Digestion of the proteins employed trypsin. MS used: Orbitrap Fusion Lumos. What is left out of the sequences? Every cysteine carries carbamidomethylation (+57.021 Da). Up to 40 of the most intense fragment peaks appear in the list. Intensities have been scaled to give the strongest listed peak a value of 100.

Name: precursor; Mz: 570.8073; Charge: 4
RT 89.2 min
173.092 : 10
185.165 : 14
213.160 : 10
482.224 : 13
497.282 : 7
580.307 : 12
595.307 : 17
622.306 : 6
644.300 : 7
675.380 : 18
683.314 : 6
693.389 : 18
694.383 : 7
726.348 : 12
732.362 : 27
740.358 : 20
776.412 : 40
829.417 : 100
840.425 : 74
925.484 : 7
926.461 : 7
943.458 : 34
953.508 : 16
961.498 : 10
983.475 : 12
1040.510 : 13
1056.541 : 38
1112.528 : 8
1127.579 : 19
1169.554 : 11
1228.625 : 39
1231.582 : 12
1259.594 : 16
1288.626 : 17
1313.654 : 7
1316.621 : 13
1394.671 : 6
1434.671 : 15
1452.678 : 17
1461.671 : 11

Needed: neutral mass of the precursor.
2279.200 Da, obtained as 4 × (m/z − 1.00728).

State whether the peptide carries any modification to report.
The answer is yes: oxidation on M7.

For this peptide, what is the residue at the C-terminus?
Lysine, i.e. K.

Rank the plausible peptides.
LLHESLM[+15.9949]LVTALNPHIGYDK [99%]

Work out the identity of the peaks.
829.417 = y(7), 840.425 = b(7), 1228.625 = y(11), 1056.541 = y(9), 943.458 = y(8), 732.362 = y(6), 1127.579 = y(10), 693.389 = b(6), 675.380 = b(6)-H2O, 595.307 = y(5), 953.508 = b(8), 185.165 = int. LV-CO, 482.224 = y(4), 580.307 = b(5), 213.160 = int. LV, 173.092 = int. TA, 683.314 = int. PHIGYD

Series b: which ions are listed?
b5, b6, b7 and b8.

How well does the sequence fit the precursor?
Expected m/z 570.8069; deviation +0.7 ppm.